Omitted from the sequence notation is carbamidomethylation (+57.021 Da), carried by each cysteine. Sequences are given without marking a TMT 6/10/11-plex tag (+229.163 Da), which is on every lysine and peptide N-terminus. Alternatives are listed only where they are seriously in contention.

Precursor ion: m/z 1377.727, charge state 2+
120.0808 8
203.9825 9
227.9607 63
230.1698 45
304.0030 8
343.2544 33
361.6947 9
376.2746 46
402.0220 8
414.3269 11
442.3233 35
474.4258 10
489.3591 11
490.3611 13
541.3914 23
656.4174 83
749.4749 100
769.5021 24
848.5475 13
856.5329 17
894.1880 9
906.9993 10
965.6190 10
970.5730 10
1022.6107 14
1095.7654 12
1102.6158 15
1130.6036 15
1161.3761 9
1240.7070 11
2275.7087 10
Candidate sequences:
1) LVVDLSNCGPDDAFSSVPYIK [firm]
Modified residues: only the fixed ones
Theoretical neutral mass: 2753.4352 Da
Intensity explained: 74%
Bond coverage: 14 of 20
Order taken from the database: G9-D12, A13-F14, P18-Y19
Ions assigned: 376.2746 [y1] | 489.3591 [y2] | 749.4749 [y4] | 848.5475 [y5] | 1022.6107 [y7] | 1240.7070 [y9] | 343.2544 [b1] | 442.3233 [b2] | 541.3914 [b3] | 656.4174 [b4] | 769.5021 [b5] | 856.5329 [b6] | 970.5730 [b7] | 1130.6036 [b8] | 414.3269 [a2] | 1102.6158 [a8] | 120.0808 [imm F] | 230.1698 [whole tag]

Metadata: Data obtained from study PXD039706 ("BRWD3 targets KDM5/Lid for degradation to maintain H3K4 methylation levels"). Origin (species): Drosophila melanogaster. Experimental condition: material: embryos; time: 18-24 h after egg laying; extract: anti-HA immunoprecipitation; mixed conditions: BRWD3-HA IP and Oregon-R control IP, 3 replicates each. The digestion used trypsin. Instrument: Orbitrap Fusion; fragmentation: HCD.